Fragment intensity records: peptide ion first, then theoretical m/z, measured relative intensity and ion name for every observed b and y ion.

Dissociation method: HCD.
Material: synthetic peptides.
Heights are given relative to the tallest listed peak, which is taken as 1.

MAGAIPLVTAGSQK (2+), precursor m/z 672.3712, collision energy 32
ion at 147.113, 0.03 (y1)
ion at 203.085, 0.08 (b2)
ion at 260.106, 0.22 (b3)
ion at 331.143, 0.45 (b4)
ion at 362.203, 0.01 (y3)
ion at 419.225, 0.06 (y4)
ion at 444.228, 0.06 (b5)
ion at 450.761, 0.06 (y9(2+))
ion at 490.262, 0.08 (y5)
ion at 591.310, 0.13 (y6)
ion at 690.378, 0.07 (y7)
ion at 803.462, 0.04 (y8)
ion at 900.515, 1.00 (y9)
ion at 1013.599, 0.07 (y10)
ion at 1084.636, 0.01 (y11)
ion at 1141.658, 0.05 (y12)
ion at 1212.695, 0.01 (y13)

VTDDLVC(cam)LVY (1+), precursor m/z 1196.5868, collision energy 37
ion at 182.081, 0.03 (y1)
ion at 201.123, 0.67 (b2)
ion at 281.150, 0.05 (y2)
ion at 316.150, 0.25 (b3)
ion at 431.177, 1.00 (b4)
ion at 544.261, 0.76 (b5)
ion at 554.264, 0.01 (y4)
ion at 643.330, 0.14 (b6)
ion at 803.360, 0.03 (b7)

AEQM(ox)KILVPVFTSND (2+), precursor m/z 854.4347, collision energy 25
ion at 201.087, 0.01 (b2)
ion at 248.088, 0.12 (y2)
ion at 329.146, 0.03 (b3)
ion at 335.120, 0.11 (y3)
ion at 436.167, 0.12 (y4)
ion at 476.181, 0.06 (b4)
ion at 513.786, 0.04 (b9(2+))
ion at 563.320, 0.04 (b10(2+))
ion at 583.236, 0.14 (y5)
ion at 604.276, 0.04 (b5)
ion at 636.855, 0.03 (b11(2+))
ion at 682.304, 0.01 (y6)
ion at 687.378, 0.04 (b12(2+))
ion at 717.360, 0.10 (b6)
ion at 779.357, 1.00 (y7)
ion at 830.444, 0.19 (b7)
ion at 878.425, 0.11 (y8)
ion at 929.512, 0.97 (b8)
ion at 991.509, 0.02 (y9)
ion at 1026.565, 0.02 (b9)
ion at 1125.634, 0.13 (b10)
ion at 1272.702, 0.08 (b11)
ion at 1373.750, 0.04 (b12)
ion at 1460.782, 0.01 (b13)

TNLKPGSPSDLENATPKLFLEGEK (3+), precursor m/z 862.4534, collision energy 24
ion at 147.113, 0.05 (y1)
ion at 216.098, 0.50 (b2)
ion at 329.182, 0.48 (b3)
ion at 333.177, 0.07 (y3)
ion at 457.277, 0.12 (b4)
ion at 462.219, 0.02 (y4)
ion at 530.805, 0.07 (y9(2+))
ion at 673.869, 0.05 (y12(2+))
ion at 698.383, 0.05 (b7)
ion at 722.372, 0.02 (y6)
ion at 763.378, 0.02 (b15(2+))
ion at 795.436, 0.07 (b8)
ion at 835.456, 0.05 (y7)
ion at 944.489, 0.07 (y17(2+))
ion at 988.005, 0.05 (y18(2+))
ion at 997.495, 0.05 (b10)
ion at 1016.515, 0.05 (y19(2+))
ion at 1060.604, 0.17 (y9)
ion at 1065.042, 1.00 (y20(2+))
ion at 1129.089, 0.05 (y21(2+))
ion at 1161.651, 0.07 (y10)
ion at 1239.622, 0.02 (b12)

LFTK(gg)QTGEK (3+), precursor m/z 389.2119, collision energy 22
ion at 147.113, 0.09 (y1)
ion at 217.616, 0.02 (y4(2+))
ion at 261.160, 0.26 (b2)
ion at 276.155, 0.03 (y2)
ion at 281.645, 0.02 (y5(2+))
ion at 302.676, 0.04 (b4(2+))
ion at 333.177, 0.17 (y3)
ion at 362.207, 0.04 (b3)
ion at 366.706, 0.02 (b5(2+))
ion at 402.714, 0.09 (y6(2+))
ion at 417.229, 0.02 (b6(2+))
ion at 434.225, 0.36 (y4)
ion at 453.238, 1.00 (y7(2+))
ion at 526.772, 0.60 (y8(2+))
ion at 562.283, 0.21 (y5)
ion at 604.345, 0.02 (b4)
ion at 732.404, 0.02 (b5)
ion at 804.421, 0.08 (y6)
ion at 905.469, 0.01 (y7)

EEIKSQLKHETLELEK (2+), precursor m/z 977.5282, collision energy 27
ion at 259.092, 0.29 (b2)
ion at 276.155, 0.14 (y2)
ion at 389.239, 0.29 (y3)
ion at 783.412, 0.14 (b13(2+))
ion at 791.944, 0.29 (y13(2+))
ion at 828.446, 0.14 (b7)
ion at 839.954, 0.57 (b14(2+))
ion at 848.486, 0.29 (y14(2+))
ion at 861.456, 0.29 (y7)
ion at 904.475, 1.00 (b15(2+))
ion at 998.515, 0.43 (y8)
ion at 1126.610, 0.29 (y9)
ion at 1454.785, 0.29 (y12)